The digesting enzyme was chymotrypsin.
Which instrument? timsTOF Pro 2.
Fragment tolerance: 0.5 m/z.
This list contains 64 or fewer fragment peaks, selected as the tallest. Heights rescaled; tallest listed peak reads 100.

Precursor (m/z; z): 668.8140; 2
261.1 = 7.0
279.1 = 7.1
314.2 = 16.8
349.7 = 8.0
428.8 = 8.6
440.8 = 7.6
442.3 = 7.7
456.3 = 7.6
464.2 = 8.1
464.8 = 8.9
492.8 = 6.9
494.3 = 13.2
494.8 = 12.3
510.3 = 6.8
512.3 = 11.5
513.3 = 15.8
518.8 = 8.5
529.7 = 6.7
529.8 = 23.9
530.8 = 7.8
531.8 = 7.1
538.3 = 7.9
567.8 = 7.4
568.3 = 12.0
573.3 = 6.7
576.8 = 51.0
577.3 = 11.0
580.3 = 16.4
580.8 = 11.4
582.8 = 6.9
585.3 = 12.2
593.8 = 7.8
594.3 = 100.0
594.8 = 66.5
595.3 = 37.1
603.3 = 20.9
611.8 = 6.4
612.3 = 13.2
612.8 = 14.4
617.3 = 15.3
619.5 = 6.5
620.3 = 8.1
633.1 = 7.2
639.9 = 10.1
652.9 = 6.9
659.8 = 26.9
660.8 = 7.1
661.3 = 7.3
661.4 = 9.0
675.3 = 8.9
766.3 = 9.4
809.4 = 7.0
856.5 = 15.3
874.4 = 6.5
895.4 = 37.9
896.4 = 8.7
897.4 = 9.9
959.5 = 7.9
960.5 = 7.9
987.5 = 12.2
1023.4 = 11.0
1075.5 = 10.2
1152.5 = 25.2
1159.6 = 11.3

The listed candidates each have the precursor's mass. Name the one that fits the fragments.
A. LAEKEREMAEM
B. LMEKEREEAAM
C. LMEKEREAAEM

A, LAEKEREMAEM.

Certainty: 99%
Fragment annotation: y2 = 279.1, y6 = 766.3, y7 = 895.4, y8 = 1023.4, y8^2+ = 512.3, y9 = 1152.5, y9^2+ = 576.8, y10^2+ = 612.3, b3 = 314.2, b4 = 442.3, b7 = 856.5, b7^2+ = 428.8, b8 = 987.5, b8^2+ = 494.3, b9^2+ = 529.8, b10^2+ = 594.3, y2-H2O = 261.1, y9-H2O^2+ = 567.8, a8 = 959.5, a10 = 1159.6, p-H2O^2+ = 659.8, y7 M+1 = 896.4